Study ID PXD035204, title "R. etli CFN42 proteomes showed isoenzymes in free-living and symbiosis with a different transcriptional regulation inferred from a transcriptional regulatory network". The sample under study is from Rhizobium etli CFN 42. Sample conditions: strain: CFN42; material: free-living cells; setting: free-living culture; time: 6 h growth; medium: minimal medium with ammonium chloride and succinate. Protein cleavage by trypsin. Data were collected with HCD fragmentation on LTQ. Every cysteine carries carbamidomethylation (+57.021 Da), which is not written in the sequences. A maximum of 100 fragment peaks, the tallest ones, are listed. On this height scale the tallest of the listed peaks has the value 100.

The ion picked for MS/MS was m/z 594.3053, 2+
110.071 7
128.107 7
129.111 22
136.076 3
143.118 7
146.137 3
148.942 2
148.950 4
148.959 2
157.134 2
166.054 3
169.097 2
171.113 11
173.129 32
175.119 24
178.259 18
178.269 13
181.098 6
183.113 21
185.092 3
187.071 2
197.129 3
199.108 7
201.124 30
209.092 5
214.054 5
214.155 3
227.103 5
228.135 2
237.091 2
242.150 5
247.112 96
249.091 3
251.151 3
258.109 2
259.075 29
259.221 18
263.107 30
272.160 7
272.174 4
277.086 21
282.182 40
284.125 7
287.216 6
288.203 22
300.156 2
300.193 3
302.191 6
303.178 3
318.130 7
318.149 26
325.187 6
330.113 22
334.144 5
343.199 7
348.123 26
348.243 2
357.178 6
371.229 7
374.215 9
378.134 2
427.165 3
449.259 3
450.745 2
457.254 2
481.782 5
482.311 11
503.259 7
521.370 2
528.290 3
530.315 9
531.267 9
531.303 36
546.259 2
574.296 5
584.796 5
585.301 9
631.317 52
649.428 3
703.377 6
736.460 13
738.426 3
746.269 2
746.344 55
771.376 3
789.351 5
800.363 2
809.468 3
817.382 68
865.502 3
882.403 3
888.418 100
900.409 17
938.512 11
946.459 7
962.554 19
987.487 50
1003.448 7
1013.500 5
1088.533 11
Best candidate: VTVAADGAEAQR
Confidence in the match: 0.99
Alternative assignments: -
Modifications: none
Calculated monoisotopic mass: 1186.5942 Da
Precursor mass error: +1.5 ppm
Bond coverage: 11 of 11
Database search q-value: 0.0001
Species: Rhizobium etli
Precursor neutral mass: 1186.596 Da
Order not shown by the fragments: none
Marked peaks:
y1: 175.119
y2: 303.178
y3: 374.215
y4: 503.259
y5: 574.296
y6: 631.317
y7: 746.344
y8: 817.382
y9: 888.418
y10: 987.487
y11: 1088.533
b2: 201.124
b3: 300.193
b4: 371.229
b11: 1013.500
b2-18: 183.113
b3-18: 282.182
a2: 173.129
precursor-18^2+: 585.301
int(VA-28): 143.118
int(VA): 171.113
int(AD): 187.071
int(VAA): 242.150
int(AAD): 258.109
int(TVA): 272.160
int(TVAA): 343.199
int(VAAD): 357.178
Probable co-eluting peptide: TM(+15.99)EAQQPPIR, charge 2, m/z 593.80; its peaks: b2 249.091, y2 288.203, b3 378.134, y4 482.311, y6 738.426, y7 809.468, y8 938.512